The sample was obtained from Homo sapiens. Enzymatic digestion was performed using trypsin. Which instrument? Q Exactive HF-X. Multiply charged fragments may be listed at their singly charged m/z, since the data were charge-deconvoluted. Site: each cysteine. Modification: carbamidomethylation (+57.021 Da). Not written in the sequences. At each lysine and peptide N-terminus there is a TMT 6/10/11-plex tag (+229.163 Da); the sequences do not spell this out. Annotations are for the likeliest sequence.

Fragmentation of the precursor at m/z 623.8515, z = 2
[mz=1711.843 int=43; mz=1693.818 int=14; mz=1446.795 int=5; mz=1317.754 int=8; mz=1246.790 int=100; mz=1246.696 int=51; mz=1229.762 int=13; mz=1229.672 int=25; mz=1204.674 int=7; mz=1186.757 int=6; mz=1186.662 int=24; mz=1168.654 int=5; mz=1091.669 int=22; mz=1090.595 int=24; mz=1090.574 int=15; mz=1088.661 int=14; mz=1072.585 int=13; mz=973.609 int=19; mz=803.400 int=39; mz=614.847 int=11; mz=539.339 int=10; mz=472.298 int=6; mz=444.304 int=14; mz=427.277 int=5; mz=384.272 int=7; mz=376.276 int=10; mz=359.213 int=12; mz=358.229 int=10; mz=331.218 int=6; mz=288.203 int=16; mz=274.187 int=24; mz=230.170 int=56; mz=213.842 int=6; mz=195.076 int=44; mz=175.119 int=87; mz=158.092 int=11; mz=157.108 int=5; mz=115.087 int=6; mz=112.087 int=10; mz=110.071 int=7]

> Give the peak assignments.
175.119 [y1], 230.170 [whole tag], 1246.696 [parent], 803.400 [b5], 444.304 [y3], 1072.585 [b7], 359.213 [b1], 614.847 [parent-H2O^2], 158.092 [y1-NH3], 112.087 [Imm-R-NH3], 472.298 [b2], 331.218 [y2], 427.277 [y3-NH3], 157.108 [y1-H2O]

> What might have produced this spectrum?
ELSEDIRR 0.99

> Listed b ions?
b1, b2, b5 and b7.